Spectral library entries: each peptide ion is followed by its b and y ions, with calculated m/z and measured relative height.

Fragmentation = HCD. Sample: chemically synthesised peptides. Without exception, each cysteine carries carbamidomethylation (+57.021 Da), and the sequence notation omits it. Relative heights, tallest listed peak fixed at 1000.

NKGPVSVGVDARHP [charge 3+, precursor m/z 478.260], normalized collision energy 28
116.071 310 y1
240.638 160 y4++
243.145 180 b2
253.130 30 y2
292.164 30 b6++
298.151 70 y5++
300.167 90 b3
341.698 20 b7++
347.685 80 y6++
370.208 50 b8++
376.196 260 y7++
409.231 30 y3
425.730 90 y8++
469.246 130 y9++
480.268 170 y4
496.288 70 b5
518.780 40 y10++
567.307 270 y11++
583.320 210 b6
590.825 40 b12++
595.295 400 y5
595.817 1000 y12++
659.355 260 b13++
659.865 210 y13++
682.388 40 b7
694.363 90 y6
739.410 130 b8
751.385 400 y7
850.453 50 y8
937.485 70 y9
953.505 30 b10

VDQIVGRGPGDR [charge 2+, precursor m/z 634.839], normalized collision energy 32
175.119 350 y1
215.103 30 b2
329.175 20 y6++
343.161 170 b3
357.686 10 y7++
407.220 20 y8++
444.220 40 y4
456.245 60 b4
463.762 20 y9++
501.242 90 y5
527.791 1000 y10++
555.314 10 b5
585.305 40 y11++
768.436 40 b7
825.458 10 b8
1094.559 160 b11

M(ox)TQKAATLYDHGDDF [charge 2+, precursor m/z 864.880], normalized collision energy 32
249.090 560 b2
281.113 180 y2
377.149 350 b3
576.281 250 b5
590.221 850 y5
647.318 220 b6
705.247 500 y6
782.341 600 b14++
868.311 530 y7
981.395 420 y8
1082.443 480 y9
1139.540 290 b10
1153.480 690 y10
1224.517 1000 y11
1352.612 490 y12

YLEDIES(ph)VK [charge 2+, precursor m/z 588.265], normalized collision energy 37
147.113 1000 y1
246.181 390 y2
277.155 870 b2
406.197 90 b3
413.180 200 y3
521.224 70 b4
542.222 110 y4
655.306 440 y5
770.333 250 y6
899.376 240 y7
1012.460 140 y8

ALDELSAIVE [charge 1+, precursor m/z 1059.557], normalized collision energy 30
185.128 256 b2
247.129 171 y2
300.155 378 b3
429.198 708 b4
542.282 342 b5
629.314 451 b6
700.351 1000 b7
813.435 232 b8

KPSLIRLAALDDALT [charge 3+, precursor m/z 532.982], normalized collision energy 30
120.066 310 y1
226.155 30 b2
233.150 50 y2
475.811 30 b9++
532.353 50 b10++
589.866 60 b11++
647.380 550 b12++
682.898 1000 b13++
739.440 160 b14++
1364.790 40 b13

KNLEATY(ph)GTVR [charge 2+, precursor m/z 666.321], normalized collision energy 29
175.119 210 y1
243.145 170 b2
274.187 30 y2
356.229 200 b3
375.235 20 y3
388.671 20 y6++
424.189 20 y7++
432.257 120 y4
485.272 190 b4
545.252 10 y9++
556.309 90 b5
602.274 30 y10++
675.286 170 y5
776.334 410 y6
847.371 1000 y7
900.386 30 b7
957.408 20 b8
976.414 500 y8
1058.455 30 b9
1089.498 680 y9
1157.524 50 b10
1203.541 690 y10

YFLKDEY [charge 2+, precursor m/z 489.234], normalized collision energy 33
182.081 467 y1
311.139 283 b2
426.151 50 y3
554.246 700 y4
667.330 1000 y5
796.388 133 b6
814.398 350 y6

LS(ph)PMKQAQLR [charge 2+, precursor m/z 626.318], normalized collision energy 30
175.119 210 y1
281.090 60 b2
288.203 70 y2
372.230 140 y6++
416.262 110 y3
437.750 50 y7++
486.276 1000 y8++
487.299 420 y4
615.357 820 y5
743.452 460 y6
874.493 270 y7
971.545 140 y8

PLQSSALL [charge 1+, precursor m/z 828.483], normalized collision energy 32
211.144 300 b2
245.186 60 y2
339.203 1000 b3
426.235 280 b4
513.267 120 b5
584.304 470 b6
697.388 270 b7

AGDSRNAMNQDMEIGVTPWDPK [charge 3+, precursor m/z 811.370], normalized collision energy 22
147.113 30 y1
244.093 30 b3
244.166 260 y2
321.666 20 y5++
359.193 40 y3
372.190 20 y6++
459.198 30 b9++
487.226 20 b5
506.777 50 y9++
523.228 40 b10++
580.741 370 b11++
642.325 390 y5
646.261 140 b12++
672.306 60 b7
710.783 650 b13++
743.372 360 y6
767.325 220 b14++
795.835 160 b15++
803.346 180 b8
842.441 180 y7
845.370 70 b16++
895.893 110 b17++
899.462 1000 y8
916.421 20 y16++
917.389 100 b9
1012.546 350 y9
1037.459 20 b19++
1045.448 60 b10
1094.973 50 b20++
1141.589 150 y10
1143.499 20 b21++
1160.475 110 b11
1272.629 60 y11
1291.515 50 b12
1387.656 30 y12
1420.558 140 b13
1790.780 20 b17